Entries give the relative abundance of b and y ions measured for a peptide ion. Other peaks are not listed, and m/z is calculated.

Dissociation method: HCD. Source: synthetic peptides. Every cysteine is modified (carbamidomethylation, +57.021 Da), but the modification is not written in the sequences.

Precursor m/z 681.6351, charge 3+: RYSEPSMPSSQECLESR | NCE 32
1. (175.119,181) y1
2. (262.151,300) y2
3. (332.658,34) y5++
4. (360.669,32) b6++
5. (391.194,170) y3
6. (407.204,31) b3
7. (426.189,23) b7++
8. (504.278,122) y4
9. (518.232,21) b9++
10. (536.246,331) b4
11. (596.767,629) y10++
12. (633.299,30) b5
13. (662.287,25) y11++
14. (664.308,411) y5
15. (720.331,724) b6
16. (793.351,459) y6
17. (851.372,999) b7
18. (921.409,198) y7
19. (1008.441,325) y8
20. (1035.456,70) b9
21. (1095.474,337) y9
22. (1122.488,29) b10
23. (1192.526,612) y10
24. (1250.547,31) b11

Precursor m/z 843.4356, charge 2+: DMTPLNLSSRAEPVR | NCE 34
1. (175.119,848) y1
2. (247.075,165) b2
3. (274.187,46) y2
4. (348.122,84) b3
5. (371.240,404) y3
6. (500.283,47) y4
7. (507.788,50) y9++
8. (669.878,200) y12++
9. (720.402,127) y13++
10. (785.922,999) y14++
11. (1315.631,85) b12
12. (1338.749,41) y12
13. (1511.752,38) b14

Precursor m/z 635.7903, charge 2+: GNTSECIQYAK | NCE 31
1. (147.113,313) y1
2. (172.072,556) b2
3. (218.150,355) y2
4. (273.119,234) b3
5. (360.151,21) b4
6. (381.213,579) y3
7. (391.697,20) y6++
8. (456.218,29) y7++
9. (489.194,27) b5
10. (499.734,23) y8++
11. (509.272,481) y4
12. (550.258,72) y9++
13. (622.356,430) y5
14. (782.387,856) y6
15. (911.429,826) y7
16. (998.461,999) y8
17. (1099.509,340) y9

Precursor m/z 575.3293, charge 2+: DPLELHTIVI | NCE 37
1. (132.102,927) y1
2. (213.087,767) b2
3. (231.170,968) y2
4. (326.171,402) b3
5. (353.182,489) b6++
6. (403.706,795) b7++
7. (455.214,632) b4
8. (460.248,38) b8++
9. (568.298,443) b5
10. (582.361,97) y5
11. (695.445,33) y6
12. (705.357,570) b6
13. (806.404,999) b7
14. (919.488,296) b8
15. (937.572,45) y8
16. (1018.557,81) b9

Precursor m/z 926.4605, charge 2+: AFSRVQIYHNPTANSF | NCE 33
1. (166.086,19) y1
2. (219.113,31) b2
3. (253.118,82) y2
4. (306.145,12) b3
5. (367.161,68) y3
6. (438.198,21) y4
7. (462.246,90) b4
8. (483.264,13) b8++
9. (539.246,22) y5
10. (551.793,383) b9++
11. (561.314,46) b5
12. (608.815,999) b10++
13. (636.299,397) y6
14. (657.341,132) b11++
15. (689.373,176) b6
16. (707.865,190) b12++
17. (743.383,115) b13++
18. (750.342,59) y7
19. (800.405,164) b14++
20. (802.457,280) b7
21. (843.921,44) b15++
22. (887.401,49) y8
23. (965.520,573) b8
24. (1050.464,33) y9
25. (1102.579,506) b9
26. (1216.622,742) b10

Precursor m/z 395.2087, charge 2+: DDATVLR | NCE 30
1. (175.119,528) y1
2. (231.061,668) b2
3. (244.663,12) y4++
4. (288.203,327) y2
5. (302.098,87) b3
6. (387.271,576) y3
7. (403.146,14) b4
8. (488.319,960) y4
9. (559.356,999) y5
10. (674.383,67) y6